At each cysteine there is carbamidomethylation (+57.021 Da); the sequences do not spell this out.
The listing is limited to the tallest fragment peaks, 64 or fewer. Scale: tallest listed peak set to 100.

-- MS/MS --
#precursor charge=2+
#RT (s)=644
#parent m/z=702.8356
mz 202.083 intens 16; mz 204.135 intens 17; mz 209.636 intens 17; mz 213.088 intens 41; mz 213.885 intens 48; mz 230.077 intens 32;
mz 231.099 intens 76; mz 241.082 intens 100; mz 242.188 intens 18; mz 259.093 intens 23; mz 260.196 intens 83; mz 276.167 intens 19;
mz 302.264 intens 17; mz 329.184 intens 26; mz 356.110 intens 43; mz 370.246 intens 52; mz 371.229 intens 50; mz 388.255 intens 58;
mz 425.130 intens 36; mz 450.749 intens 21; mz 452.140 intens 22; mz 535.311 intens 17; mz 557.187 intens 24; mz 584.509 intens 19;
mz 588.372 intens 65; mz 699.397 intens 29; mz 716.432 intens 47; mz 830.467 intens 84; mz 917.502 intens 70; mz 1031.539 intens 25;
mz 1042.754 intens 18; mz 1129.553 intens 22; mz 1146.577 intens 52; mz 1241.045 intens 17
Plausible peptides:
  EEDNSNQK[Lactyl]QLK [75%]
  something unlisted [25%]
Interpreted peaks:
y2	260.196
y3	388.255
y4	588.372
y5	716.432
y6	830.467
y7	917.502
y8	1031.539
y9	1146.577
b2	259.093
y2-H2O	242.188
y3-H2O	370.246
y3-NH3	371.229
y5-NH3	699.397
y7-NH3^2+	450.749
y9-NH3	1129.553
b2-H2O	241.082
b3-H2O	356.110
b5-H2O	557.187
a2	231.099
internal NS	202.083
internal DN	230.077
internal QK[Lactyl]	329.184

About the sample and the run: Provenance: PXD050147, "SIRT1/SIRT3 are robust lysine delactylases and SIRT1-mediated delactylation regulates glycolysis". Sampled organism(s): Homo sapiens. Sample conditions: strain: HepG2; material: cells; health: hepatoblastoma; genotype: SIRT1 knockout; extract: lysine lactylation peptide enrichment (pan anti-Kla). The protease used was trypsin. Spectra were recorded on Q Exactive HF using HCD fragmentation.